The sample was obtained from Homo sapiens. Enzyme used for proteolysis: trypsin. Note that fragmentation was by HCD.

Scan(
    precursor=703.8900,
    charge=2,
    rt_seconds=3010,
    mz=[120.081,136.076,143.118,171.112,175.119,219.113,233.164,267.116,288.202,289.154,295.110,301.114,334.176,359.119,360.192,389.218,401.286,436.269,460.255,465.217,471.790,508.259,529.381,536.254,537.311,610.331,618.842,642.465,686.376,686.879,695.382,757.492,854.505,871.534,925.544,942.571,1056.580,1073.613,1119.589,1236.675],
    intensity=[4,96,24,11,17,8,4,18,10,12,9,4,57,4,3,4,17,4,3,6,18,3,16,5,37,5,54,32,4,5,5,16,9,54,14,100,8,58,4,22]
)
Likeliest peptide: GLYMANDLKLLR - highly likely, 90%
Modified residues: none | Intensity explained: 94% | Bond coverage: 10 of 11 | Species: Homo sapiens
What each peak is: 136.08 (imm. Y), 143.12 (a2), 171.11 (b2), 175.12 (y1), 267.12 (int(YM-CO)), 288.20 (y2), 295.11 (int(YM)), 301.11 (int(AND)), 334.18 (b3), 401.29 (y3), 436.27 (y7 2+), 465.22 (b4), 471.79 (y8 2+), 508.26 (a5), 529.38 (y4), 536.25 (b5), 537.31 (y9 2+), 610.33 (y10-NH3 2+), 618.84 (y10 2+), 642.47 (y5), 695.38 (precursor-NH3 2+), 757.49 (y6), 854.51 (y7-NH3), 871.53 (y7), 925.54 (y8-NH3), 942.57 (y8), 1056.58 (y9-NH3), 1073.61 (y9), 1119.59 (b10), 1236.68 (y10)